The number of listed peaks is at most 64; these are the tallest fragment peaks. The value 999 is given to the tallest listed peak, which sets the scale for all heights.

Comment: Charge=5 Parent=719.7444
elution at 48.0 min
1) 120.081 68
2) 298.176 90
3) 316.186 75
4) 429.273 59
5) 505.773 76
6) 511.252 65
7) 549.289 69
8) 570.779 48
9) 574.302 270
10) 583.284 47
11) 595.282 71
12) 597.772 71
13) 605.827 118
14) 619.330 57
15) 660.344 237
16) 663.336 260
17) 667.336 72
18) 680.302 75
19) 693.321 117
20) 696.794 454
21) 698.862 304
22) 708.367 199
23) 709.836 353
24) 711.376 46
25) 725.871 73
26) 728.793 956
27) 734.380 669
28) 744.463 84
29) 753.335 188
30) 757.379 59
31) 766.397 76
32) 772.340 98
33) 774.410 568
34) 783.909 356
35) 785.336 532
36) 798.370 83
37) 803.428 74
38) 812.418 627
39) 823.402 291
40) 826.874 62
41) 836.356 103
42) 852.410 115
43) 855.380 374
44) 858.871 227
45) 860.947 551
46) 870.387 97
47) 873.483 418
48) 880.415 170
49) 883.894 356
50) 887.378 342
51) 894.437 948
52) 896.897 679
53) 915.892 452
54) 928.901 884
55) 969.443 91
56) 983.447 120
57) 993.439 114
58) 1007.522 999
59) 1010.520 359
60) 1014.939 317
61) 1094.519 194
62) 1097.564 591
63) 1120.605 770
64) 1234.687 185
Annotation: y7 (774.41), y8 (873.48), y9 (1010.52), y9 2+ (505.77), y10 (1097.56), y10 2+ (549.29), y11 2+ (605.83), y12 2+ (663.34), y13 2+ (698.86), y14 2+ (734.38), y15 2+ (783.91), y16 2+ (812.42), y17 2+ (860.95), y17 3+ (574.30), b10 2+ (570.78), b12 2+ (728.79), b13 2+ (785.34), b14 2+ (858.87), b15 2+ (887.38), b18 2+ (1014.94), y7-NH3 (757.38), y14-NH3 2+ (725.87), y16-H2O 2+ (803.43), b16-H2O 2+ (928.90), imm. F (120.08)
Peptide call: M[+15.9949]NSQVSHLNLYDLFGTPGVAADISHVNTNAQVK + a potassium ion in place of a proton (+37.956 Da) (site open) [90%]
Measured neutral mass: 3593.686 Da

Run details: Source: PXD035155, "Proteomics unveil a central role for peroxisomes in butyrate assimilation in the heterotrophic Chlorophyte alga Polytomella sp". Organism: Polytomella sp. SAG 198.80. Experimental condition: strain: SAG 198.80; material: cells; medium: HAP medium with acetate (1 gC/L); time: exponential growth phase. Proteins were proteolysed with trypsin. MS used: Q Exactive HF.